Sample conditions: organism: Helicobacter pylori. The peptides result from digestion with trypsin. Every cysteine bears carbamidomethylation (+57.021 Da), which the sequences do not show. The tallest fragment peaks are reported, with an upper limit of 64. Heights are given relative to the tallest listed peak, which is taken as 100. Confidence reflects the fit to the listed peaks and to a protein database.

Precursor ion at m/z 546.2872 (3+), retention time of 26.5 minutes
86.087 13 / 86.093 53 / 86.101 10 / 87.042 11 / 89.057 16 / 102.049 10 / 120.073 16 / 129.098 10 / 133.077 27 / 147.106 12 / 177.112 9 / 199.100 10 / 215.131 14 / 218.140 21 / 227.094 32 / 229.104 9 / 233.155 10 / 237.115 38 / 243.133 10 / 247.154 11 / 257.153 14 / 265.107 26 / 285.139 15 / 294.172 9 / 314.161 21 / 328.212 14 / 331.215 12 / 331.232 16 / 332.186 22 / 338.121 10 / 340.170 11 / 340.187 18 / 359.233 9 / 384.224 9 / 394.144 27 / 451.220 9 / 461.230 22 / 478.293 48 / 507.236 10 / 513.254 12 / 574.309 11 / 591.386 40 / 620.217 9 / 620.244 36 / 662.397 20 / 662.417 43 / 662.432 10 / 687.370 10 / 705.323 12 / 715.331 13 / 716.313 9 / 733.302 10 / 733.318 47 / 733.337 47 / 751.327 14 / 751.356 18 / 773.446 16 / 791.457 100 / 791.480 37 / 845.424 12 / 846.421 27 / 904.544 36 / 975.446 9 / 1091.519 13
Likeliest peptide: TYEPEILEALFIAK
Match confidence: 99%
Also possible: -
Molecular formula: C78H121N15O23; Monoisotopic mass: 1635.8760 Da; Precursor mass error: -22.1 ppm; Bonds covered: 7 of 13; Taxon: Helicobacter pylori; Order not fixed by the main ion series: T1-E5, I12-K14
Marked peaks:
791.46	y(7)
86.09	Imm-L/I
478.29	y(4)
733.34	b(6)
662.42	y(6)
591.39	y(5)
620.24	b(5)
904.54	y(8)
846.42	b(7)
340.19	internal PEI
331.23	y(3)
773.45	y(7)-H2O
715.33	b(6)-H2O
975.45	b(8)